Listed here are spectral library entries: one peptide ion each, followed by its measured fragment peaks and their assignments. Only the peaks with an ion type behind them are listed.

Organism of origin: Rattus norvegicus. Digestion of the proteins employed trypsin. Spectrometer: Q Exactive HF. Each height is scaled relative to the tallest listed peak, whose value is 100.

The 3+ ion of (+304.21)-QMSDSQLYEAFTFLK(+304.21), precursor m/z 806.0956
120.081 = 22 (imm. F); 136.076 = 34 (imm. Y); 216.098 = 6 (int SQ); 221.128 = 5 (int FT-CO); 231.113 = 4 (int FT-H2O); 249.124 = 5 (int FT);
249.160 = 4 (int LY-CO); 265.118 = 4 (int YE-CO); 277.155 = 5 (int LY); 293.113 = 17 (int YE); 305.215 = 5 (intact tag); 364.150 = 6 (int YEA);
406.197 = 4 (int LYE); 433.273 = 14 (b1); 451.320 = 57 (y1); 564.314 = 16 (b2); 564.404 = 52 (y2); 651.346 = 14 (b3);
711.473 = 35 (y3); 748.362 = 4 (b4-H2O); 766.373 = 38 (b4); 812.520 = 31 (y4); 835.394 = 13 (b5-H2O); 853.404 = 27 (b5);
953.468 = 7 (a6); 959.589 = 14 (y5); 963.453 = 26 (b6-H2O); 981.463 = 99 (b6); 1030.626 = 7 (y6); 1066.554 = 5 (a7);
1077.521 = 7 (b7-NH3); 1094.548 = 100 (b7); 1257.611 = 20 (b8); 1386.653 = 13 (b9); 1457.692 = 7 (b10)
How sure: confident, 99%

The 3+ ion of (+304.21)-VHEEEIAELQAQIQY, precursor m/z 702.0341
110.071 = 8 (imm. H); 136.076 = 7 (imm. Y); 182.081 = 4 (y1); 200.103 = 5 (int QA); 242.150 = 8 (int LQ); 292.129 = 17 (y2-H2O);
293.114 = 12 (y2-NH3); 305.215 = 4 (intact tag); 310.138 = 4 (y2); 404.283 = 5 (b1); 541.343 = 7 (b2); 670.385 = 8 (b3);
799.427 = 16 (b4); 900.476 = 8 (a5); 928.470 = 76 (b5); 1013.560 = 14 (a6); 1041.554 = 48 (b6); 1112.592 = 53 (b7);
1213.639 = 9 (a8); 1223.625 = 3 (b8-H2O); 1241.634 = 100 (b8); 1354.719 = 21 (b9); 1482.776 = 7 (b10)
How sure: confident, 99%

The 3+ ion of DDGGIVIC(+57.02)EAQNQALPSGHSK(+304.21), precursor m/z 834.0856
230.077 = 3 (int DGG); 243.109 = 3 (int QN); 288.083 = 4 (b3); 290.081 = 4 (int C(+57.02)E); 314.146 = 4 (int AQN); 327.094 = 5 (b4-H2O);
343.161 = 3 (int DGGI); 345.104 = 32 (b4); 361.118 = 5 (int C(+57.02)EA); 430.193 = 13 (a5); 440.178 = 3 (b5-H2O); 451.320 = 8 (y1);
458.188 = 15 (b5); 529.262 = 3 (a6); 538.352 = 13 (y2); 557.257 = 6 (b6); 675.411 = 7 (y3); 732.433 = 8 (y4);
819.466 = 7 (y5); 898.507 = 7 (y6-H2O); 915.957 = 5 (y14²⁺); 916.518 = 100 (y6); 1029.602 = 18 (y7); 1100.640 = 13 (y8);
1211.673 = 4 (y9-NH3); 1342.741 = 7 (y10); 1541.837 = 6 (y12); 1670.879 = 3 (y13); 1943.994 = 5 (y15)
How sure: confident, 99%